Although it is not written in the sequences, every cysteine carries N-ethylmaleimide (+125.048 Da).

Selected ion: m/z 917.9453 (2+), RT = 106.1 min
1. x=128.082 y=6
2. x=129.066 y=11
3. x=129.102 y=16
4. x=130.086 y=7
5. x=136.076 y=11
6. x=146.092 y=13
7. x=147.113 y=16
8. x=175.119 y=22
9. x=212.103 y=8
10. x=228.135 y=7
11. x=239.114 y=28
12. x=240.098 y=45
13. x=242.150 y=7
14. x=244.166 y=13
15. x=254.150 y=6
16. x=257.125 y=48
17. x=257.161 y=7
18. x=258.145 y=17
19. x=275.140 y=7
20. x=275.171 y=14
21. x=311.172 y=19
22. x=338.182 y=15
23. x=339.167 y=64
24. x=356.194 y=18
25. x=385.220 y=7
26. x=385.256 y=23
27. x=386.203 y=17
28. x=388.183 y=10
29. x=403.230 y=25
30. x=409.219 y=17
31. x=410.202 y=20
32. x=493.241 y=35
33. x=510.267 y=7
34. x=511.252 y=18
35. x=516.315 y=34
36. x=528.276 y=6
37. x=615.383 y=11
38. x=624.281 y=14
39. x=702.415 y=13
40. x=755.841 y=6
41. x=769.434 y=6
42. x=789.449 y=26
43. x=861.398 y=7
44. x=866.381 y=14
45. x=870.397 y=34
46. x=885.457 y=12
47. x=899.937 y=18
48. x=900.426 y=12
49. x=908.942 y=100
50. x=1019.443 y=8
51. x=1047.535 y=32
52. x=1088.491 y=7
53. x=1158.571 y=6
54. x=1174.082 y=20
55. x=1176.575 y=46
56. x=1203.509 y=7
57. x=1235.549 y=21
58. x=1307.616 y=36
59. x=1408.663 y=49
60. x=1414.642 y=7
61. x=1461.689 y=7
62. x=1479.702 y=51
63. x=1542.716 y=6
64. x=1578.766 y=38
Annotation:
m/z 147.113: y1 +K
m/z 275.171: y2 +Q
m/z 403.230: y3 +Q
m/z 516.315: y4 +L
m/z 615.383: y5 +V
m/z 702.415: y6 +S
m/z 789.449: y7 +S
m/z 1047.535: y9 +EE
m/z 1176.575: y10 +E
m/z 1307.616: y11 +M
m/z 1408.663: y12 +T
m/z 1479.702: y13 +A
m/z 1578.766: y14 +V
m/z 257.125: b2 +QQ
m/z 356.194: b3 +V
m/z 528.276: b5 +AT
m/z 129.102: y1-H2O
m/z 130.086: y1-NH3
m/z 257.161: y2-H2O
m/z 258.145: y2-NH3
m/z 385.220: y3-H2O
m/z 386.203: y3-NH3
m/z 1158.571: y10-H2O
m/z 1461.689: y13-H2O
m/z 239.114: b2-H2O
m/z 240.098: b2-NH3
m/z 338.182: b3-H2O
m/z 339.167: b3-NH3
m/z 409.219: b4-H2O
m/z 410.202: b4-NH3
m/z 510.267: b5-H2O
m/z 511.252: b5-NH3
m/z 1414.642: b13-H2O
m/z 1542.716: b14-H2O
m/z 908.942: p-H2O^2
m/z 228.135: int. QV
m/z 242.150: int. LQ
Match: QQVATMEEESSVLQQK, firm, 99%
PTMs: none | Chemical formula: C75H127N21O30S | Share of listed intensity explained: 71% | Bond coverage: 13 of 15 | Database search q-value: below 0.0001 | Observed mass: 1833.876 Da

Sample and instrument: Sampled organism(s): Drosophila melanogaster. Sample conditions: strain: S2R+; material: cells; genotype: control knockdown (lacZ dsRNA). Proteolytic enzyme: trypsin. These are HCD spectra acquired on Q Exactive Plus.